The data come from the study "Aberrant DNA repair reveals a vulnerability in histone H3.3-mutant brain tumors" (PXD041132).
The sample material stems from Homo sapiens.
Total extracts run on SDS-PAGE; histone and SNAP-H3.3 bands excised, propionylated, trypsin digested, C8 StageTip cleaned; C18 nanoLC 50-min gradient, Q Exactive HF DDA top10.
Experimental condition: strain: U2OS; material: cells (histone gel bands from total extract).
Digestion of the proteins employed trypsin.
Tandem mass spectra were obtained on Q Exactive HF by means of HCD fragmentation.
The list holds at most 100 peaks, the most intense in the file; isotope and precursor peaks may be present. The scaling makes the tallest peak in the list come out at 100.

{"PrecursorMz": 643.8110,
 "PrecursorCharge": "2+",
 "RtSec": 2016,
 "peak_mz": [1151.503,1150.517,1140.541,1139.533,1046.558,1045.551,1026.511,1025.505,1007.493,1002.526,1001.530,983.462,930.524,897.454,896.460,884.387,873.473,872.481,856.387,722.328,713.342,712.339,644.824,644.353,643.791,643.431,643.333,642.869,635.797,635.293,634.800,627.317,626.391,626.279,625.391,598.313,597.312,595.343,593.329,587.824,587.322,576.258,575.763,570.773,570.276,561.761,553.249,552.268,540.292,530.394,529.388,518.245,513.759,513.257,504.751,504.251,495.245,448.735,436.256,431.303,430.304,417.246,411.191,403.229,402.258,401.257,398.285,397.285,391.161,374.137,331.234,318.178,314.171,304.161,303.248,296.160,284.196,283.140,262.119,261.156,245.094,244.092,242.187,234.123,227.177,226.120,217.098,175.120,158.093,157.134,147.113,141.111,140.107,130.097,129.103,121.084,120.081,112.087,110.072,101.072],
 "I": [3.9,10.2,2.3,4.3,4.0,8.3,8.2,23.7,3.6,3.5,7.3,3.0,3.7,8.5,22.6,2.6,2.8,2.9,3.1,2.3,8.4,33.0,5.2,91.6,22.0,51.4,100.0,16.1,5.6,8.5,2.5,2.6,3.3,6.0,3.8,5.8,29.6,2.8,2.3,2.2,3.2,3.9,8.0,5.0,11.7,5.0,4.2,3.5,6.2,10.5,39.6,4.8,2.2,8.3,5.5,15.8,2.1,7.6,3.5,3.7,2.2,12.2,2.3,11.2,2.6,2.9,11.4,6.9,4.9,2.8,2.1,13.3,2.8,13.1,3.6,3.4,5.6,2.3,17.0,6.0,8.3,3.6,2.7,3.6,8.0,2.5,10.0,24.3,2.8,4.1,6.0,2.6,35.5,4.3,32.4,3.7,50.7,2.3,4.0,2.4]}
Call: FNEK(+56.03)DGHVER
Estimated probability: 90%
PTMs: propionylation on K4; Chemical formula: C55H83N17O19; Calculated monoisotopic mass: 1285.6051 Da; Error: +1.8 ppm; Intensity explained: 38%; Bond coverage: 9 of 9; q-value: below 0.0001; Organism: Homo sapiens; Observed mass: 1285.607 Da
Fragment ions:
y1 175.120
y2 304.161
y3 403.229
y4 540.292
y5 597.312
y6 712.339
y7 896.460
y7(2+) 448.735
y8 1025.505
y8(2+) 513.257
y9 1139.533
y9(2+) 570.276
b2 262.119
b3 391.161
b7 884.387
b8 983.462
y1-NH3 158.093
y8-H2O 1007.493
y8-H2O(2+) 504.251
y9-NH3(2+) 561.761
b2-NH3 245.094
b3-NH3 374.137
a2 234.123
prec-H2O(2+) 634.800
prec-NH3(2+) 635.293
internal NE 244.092
internal EK(+56.03)-H2O 296.160
internal EK(+56.03) 314.171
imm H 110.072
imm R-NH3 112.087
imm F 120.081
imm F iso1 121.084
y8-H2O(2+) iso1 504.751
y8(2+) iso1 513.759
y9(2+) iso1 570.773
y5 iso1 598.313
prec-NH3(2+) iso1 635.797
y6 iso1 713.342
y8 iso1 1026.511
y9 iso1 1140.541